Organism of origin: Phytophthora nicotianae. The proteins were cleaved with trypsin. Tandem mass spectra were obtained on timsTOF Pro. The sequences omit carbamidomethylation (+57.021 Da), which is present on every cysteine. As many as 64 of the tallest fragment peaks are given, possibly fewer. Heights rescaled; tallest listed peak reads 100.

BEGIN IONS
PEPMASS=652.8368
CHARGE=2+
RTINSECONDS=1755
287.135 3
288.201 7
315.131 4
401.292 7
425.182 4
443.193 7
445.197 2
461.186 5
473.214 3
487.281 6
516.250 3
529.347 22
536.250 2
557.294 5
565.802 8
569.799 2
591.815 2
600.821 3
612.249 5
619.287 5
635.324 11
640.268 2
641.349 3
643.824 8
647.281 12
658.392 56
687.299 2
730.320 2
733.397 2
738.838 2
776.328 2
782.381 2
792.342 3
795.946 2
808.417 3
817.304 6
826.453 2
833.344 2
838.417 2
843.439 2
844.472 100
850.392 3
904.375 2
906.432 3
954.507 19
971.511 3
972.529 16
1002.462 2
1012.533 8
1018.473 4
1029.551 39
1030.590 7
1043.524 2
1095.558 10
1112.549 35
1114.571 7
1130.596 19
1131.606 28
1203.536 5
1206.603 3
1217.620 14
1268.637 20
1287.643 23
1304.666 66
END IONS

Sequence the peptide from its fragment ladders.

The neutral mass is 1303.659 Da for the 2+ precursor at m/z 652.8368.

y ions read from the C-terminal end; the starting point is water plus a proton (19.018):
y2 288.201: +269.183 = maybe L/I + R; order not shown
y3 401.292: +113.091 = L/I
y4 529.347: +128.055 = Q
y5 658.392: +129.045 = E
y6 844.472: +186.080 = W
y7 972.529: +128.057 = Q
y8 1029.551: +57.022 = G
y9 1130.596: +101.045 = T
y10 1217.620: +87.024 = S
From the last y ion to the intact peptide (MH+): 87.05 = S

b ions, from the N-terminus, starting at a proton (1.007):
b? 647.281: +646.274 = a stretch of undetermined residues
b? 776.328: +129.047 = E
b? 904.375: +128.047 = Q
Difference between MH+ less water and the last b ion: 382.28 = a stretch of undetermined residues

From these steps alone: SSTGQWEQL{269.183}. Read L as L or I.

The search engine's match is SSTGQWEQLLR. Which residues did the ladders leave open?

LR weighs 269.185, for the gap of 269.183.
Total: 1303.652 Da calculated, 1303.659 Da from the precursor.

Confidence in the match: secure
Peak identities:
internal TGQ	287.135
y2	288.201
b4-H2O	315.131
y3	401.292
b5-H2O	443.193
internal TGQW	473.214
y4	529.347
y9-NH3++	557.294
y9++	565.802
a6	619.287
p-H2O++	643.824
b6	647.281
y5	658.392
b7	776.328
y6-H2O	826.453
y6	844.472
b8	904.375
y7-H2O	954.507
y7	972.529
y8-NH3	1012.533
y8	1029.551
b10-H2O	1112.549
y9	1130.596
y10	1217.620
p	1304.666